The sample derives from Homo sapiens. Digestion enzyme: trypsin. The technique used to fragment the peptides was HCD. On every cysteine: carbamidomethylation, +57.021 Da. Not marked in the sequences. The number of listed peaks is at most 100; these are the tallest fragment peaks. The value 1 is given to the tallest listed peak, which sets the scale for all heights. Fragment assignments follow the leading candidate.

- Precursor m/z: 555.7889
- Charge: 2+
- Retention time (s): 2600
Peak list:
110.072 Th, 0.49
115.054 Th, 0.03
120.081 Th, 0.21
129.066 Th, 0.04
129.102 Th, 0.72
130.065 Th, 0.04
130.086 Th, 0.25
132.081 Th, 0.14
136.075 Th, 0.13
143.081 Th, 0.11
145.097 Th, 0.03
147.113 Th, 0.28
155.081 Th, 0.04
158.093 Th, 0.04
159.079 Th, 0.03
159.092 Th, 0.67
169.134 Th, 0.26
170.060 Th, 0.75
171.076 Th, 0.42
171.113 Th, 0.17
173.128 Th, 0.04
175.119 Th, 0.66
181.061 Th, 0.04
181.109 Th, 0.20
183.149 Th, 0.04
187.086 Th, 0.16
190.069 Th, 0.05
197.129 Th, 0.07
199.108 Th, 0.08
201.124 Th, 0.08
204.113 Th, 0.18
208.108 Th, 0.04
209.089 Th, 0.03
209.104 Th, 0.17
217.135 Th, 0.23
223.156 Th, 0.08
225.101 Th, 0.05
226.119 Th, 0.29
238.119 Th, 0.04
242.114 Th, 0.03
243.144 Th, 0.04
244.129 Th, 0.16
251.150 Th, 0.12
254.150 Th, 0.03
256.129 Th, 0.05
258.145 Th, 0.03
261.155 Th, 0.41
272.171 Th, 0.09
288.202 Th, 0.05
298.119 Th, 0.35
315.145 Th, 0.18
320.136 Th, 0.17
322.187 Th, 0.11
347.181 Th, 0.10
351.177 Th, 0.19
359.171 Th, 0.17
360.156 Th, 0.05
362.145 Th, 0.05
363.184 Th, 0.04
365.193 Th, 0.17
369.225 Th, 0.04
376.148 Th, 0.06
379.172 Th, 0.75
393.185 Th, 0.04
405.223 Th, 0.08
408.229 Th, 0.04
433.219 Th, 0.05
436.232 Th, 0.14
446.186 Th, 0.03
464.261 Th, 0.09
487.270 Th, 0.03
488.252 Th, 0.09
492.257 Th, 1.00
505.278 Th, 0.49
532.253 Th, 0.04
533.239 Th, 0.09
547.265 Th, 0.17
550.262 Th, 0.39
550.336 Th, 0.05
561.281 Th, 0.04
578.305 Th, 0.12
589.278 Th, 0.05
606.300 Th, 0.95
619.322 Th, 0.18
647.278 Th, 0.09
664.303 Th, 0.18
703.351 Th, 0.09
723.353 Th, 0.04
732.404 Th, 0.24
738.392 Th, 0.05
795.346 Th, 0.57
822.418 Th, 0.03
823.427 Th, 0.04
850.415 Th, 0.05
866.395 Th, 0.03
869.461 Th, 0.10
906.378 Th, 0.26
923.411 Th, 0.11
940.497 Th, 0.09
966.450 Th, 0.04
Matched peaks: 147.11 (y1 +K), 261.16 (y2 +N), 408.23 (y3 +F), 505.28 (y4 +P), 619.32 (y5 +N), 732.40 (y6 +L), 869.46 (y7 +H), 940.50 (y8 +A), 171.08 (b1 +(ac)-Q), 242.11 (b2 +A), 379.17 (b3 +H), 492.26 (b4 +L), 606.30 (b5 +N), 703.35 (b6 +P), 850.42 (b7 +F), 129.10 (y1-H2O), 130.09 (y1-NH3), 243.14 (y2-H2O), 244.13 (y2-NH3), 487.27 (y4-H2O), 488.25 (y4-NH3), 362.15 (b3-NH3), 238.12 (b4-NH3^2), 589.28 (b5-NH3), 143.08 (a1), 351.18 (a3), 464.26 (a4), 578.31 (a5), 181.11 (int. AH-CO), 209.10 (int. AH), 223.16 (int. HL-CO), 251.15 (int. HL), 322.19 (int. AHL), 359.17 (int. NPF), 365.19 (int. HLN), 436.23 (int. AHLN), 110.07 (immonium H), 120.08 (immonium F)
Suggested sequence: (ac)-QAHLNPFNK, probability 0.99
Formula: C50H75N15O14; Monoisotopic mass: 1109.5618 Da; Explained intensity: 53%; Cleavages seen: 8 of 8; Protein: Differentially expressed in FDCP 8 homolog (DEF8, Q6ZN54); Measured neutral mass: 1109.563 Da; Order taken from the database: none